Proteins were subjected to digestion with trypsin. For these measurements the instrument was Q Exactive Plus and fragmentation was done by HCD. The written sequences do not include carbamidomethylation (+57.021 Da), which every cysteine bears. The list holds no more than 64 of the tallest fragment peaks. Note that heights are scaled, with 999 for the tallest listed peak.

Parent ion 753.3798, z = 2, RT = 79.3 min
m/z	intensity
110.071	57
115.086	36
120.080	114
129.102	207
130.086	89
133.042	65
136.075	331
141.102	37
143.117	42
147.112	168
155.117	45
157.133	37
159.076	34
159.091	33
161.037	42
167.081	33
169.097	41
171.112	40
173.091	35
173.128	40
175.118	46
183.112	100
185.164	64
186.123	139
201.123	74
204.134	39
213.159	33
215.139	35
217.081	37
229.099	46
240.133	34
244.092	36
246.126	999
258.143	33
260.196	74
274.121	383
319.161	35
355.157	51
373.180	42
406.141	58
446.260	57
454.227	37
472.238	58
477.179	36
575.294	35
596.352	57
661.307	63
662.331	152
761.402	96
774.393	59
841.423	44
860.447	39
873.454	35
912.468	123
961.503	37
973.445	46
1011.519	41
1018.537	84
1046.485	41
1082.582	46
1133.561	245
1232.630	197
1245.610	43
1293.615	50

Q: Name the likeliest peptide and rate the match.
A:
1. CIVDGTVVSEADLK: 0.99

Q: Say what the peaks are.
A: 147.112 [y1] | 260.196 [y2] | 446.260 [y4] | 575.294 [y5] | 662.331 [y6] | 761.402 [y7] | 1018.537 [y10] | 1133.561 [y11] | 1232.630 [y12] | 274.121 [b2] | 129.102 [y1-H2O] | 130.086 [y1-NH3] | 133.042 [a1] | 246.126 [a2] | 159.076 [int GT] | 173.128 [int TV-CO] | 183.112 [int TV-H2O] | 185.164 [int IV-CO] | 201.123 [int TV] | 213.159 [int IV] | 217.081 [int SE] | 240.133 [int GTV-H2O] | 258.143 [int GTV]